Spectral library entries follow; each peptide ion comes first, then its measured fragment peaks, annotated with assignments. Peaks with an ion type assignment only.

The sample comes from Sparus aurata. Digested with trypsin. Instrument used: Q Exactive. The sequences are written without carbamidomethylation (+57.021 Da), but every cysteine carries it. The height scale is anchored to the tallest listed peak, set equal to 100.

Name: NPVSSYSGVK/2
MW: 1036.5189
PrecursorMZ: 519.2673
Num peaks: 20
72.081 100 V immonium
84.081 7 K-NH3 immonium
87.056 2 a1
101.107 2 K immonium
129.102 8 y1-H2O
130.086 7 y1-NH3
136.076 5 Y immonium
147.113 14 y1
184.108 3 a2
195.076 6 b2-NH3
212.102 4 b2
293.160 5 b3-H2O
294.144 9 b3-NH3
303.202 3 y3
311.170 4 b3
390.232 3 y4
462.245 4 y9^2
553.298 5 y5
727.361 18 y7
826.428 5 y8
Posterior probability: 99%

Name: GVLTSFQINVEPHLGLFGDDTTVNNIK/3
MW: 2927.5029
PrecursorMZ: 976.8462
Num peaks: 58
203.103 19 int. TT
207.113 21 int. SF-CO
207.124 13 int. PH-CO
214.118 22 int. NV
215.139 52 int. LT
228.134 20 int. IN
229.093 14 int. NN
235.107 13 int. SF
235.119 65 int. PH
260.196 17 y2
270.181 57 b3
276.134 48 int. FQ
315.166 12 int. TVN
327.202 12 int. INV
343.160 11 int. NVE
348.202 16 int. PHL
353.217 24 b4-H2O
356.192 12 int. QIN
363.166 48 int. SFQ
371.228 36 b4
374.240 19 y3
440.249 33 b5-H2O
464.212 16 int. TSFQ
471.255 17 y4-NH3
488.282 52 y4
587.315 14 b6-H2O
587.355 13 y5
688.399 12 y6
789.448 35 y7
822.421 16 y15^2
870.949 61 y16^2
904.474 33 y8
926.466 14 y17-H2O^2
926.967 20 y17-H2O^2 M+1
935.468 11 y17^2
935.973 15 y17^2 M+1
1019.499 21 y9
1033.517 13 y19-NH3^2
1042.026 30 y19^2
1076.521 55 y10
1098.569 28 y20^2
1154.086 23 y21-NH3^2
1162.602 13 y21^2
1223.586 55 y11
1236.130 19 y22^2
1236.628 31 y22^2 M+1
1279.648 26 y23^2
1330.171 12 y24^2
1330.674 27 y24^2 M+1
1336.673 23 y12
1376.675 11 y13-NH3
1393.695 100 y13
1506.768 26 y14
1507.774 39 y14 M+1
1643.834 16 y15
1723.866 18 y16-NH3
1740.883 79 y16
1869.935 12 y17
Posterior probability: 99%

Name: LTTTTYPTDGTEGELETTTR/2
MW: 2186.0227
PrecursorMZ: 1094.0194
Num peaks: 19
215.139 6 b2
298.176 9 b3-H2O
314.136 3 int. PTD
399.223 5 b4-H2O
461.238 9 y4-NH3
478.260 7 y4
607.303 6 y5
663.334 5 b6-H2O
720.386 8 y6
753.849 9 y14^2
835.381 5 y15^2
835.882 8 y15^2 M+1
906.449 15 y8
1193.560 24 y11
1308.593 7 y12
1409.635 6 y13
1489.675 9 y14-NH3
1506.689 100 y14
1669.752 17 y15
Posterior probability: 99%

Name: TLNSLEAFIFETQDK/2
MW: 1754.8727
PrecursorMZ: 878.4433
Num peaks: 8
147.113 33 y1
187.144 100 a2
215.139 55 b2
329.181 28 b3
491.246 44 y4
767.356 52 y6
880.447 28 y7
1098.545 76 y9
Posterior probability: 99%